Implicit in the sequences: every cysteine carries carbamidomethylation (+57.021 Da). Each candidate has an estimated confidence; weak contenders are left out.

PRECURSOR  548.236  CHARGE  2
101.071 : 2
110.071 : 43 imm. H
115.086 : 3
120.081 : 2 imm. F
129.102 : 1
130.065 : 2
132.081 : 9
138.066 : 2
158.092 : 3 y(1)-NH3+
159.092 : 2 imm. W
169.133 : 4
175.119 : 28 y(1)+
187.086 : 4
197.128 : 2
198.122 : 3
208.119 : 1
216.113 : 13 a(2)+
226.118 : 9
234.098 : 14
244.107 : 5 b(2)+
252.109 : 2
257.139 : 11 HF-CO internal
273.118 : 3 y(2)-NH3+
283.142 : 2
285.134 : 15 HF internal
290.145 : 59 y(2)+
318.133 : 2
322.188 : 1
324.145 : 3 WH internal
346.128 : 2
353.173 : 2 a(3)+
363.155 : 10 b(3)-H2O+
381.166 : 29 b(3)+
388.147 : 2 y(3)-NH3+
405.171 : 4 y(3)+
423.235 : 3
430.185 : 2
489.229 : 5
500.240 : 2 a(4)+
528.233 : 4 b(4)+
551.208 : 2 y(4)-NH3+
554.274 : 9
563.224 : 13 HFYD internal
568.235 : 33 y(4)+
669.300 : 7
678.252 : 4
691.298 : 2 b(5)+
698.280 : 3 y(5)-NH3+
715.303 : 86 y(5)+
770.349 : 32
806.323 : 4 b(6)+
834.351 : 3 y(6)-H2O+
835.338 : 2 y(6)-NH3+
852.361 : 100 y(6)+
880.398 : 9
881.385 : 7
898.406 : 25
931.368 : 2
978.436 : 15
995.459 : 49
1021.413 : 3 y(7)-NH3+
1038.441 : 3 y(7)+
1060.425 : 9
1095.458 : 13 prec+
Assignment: GWHFYDDR
ID confidence: very high
Alternatives: -
PTMs: none
Molecular formula: C51H62N14O14
Calculated monoisotopic mass: 1094.4570 Da
Explained intensity: 67%
Cleavages seen: 7 of 7
Order taken from the database: none
Looks chimeric with: VPQTDMTFR, charge 2, m/z 547.77; its peaks: 197.128 is b(2)+; 322.188 is y(2)+; 423.235 is y(3)+; 554.274 is y(4)+; 669.300 is y(5)+; 770.349 is y(6)+; 898.406 is y(7)+; 995.459 is y(8)+

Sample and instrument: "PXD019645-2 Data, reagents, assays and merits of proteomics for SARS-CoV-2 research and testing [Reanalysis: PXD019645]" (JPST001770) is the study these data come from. Enzyme: trypsin. Note that the instrument was Orbitrap Fusion Lumos.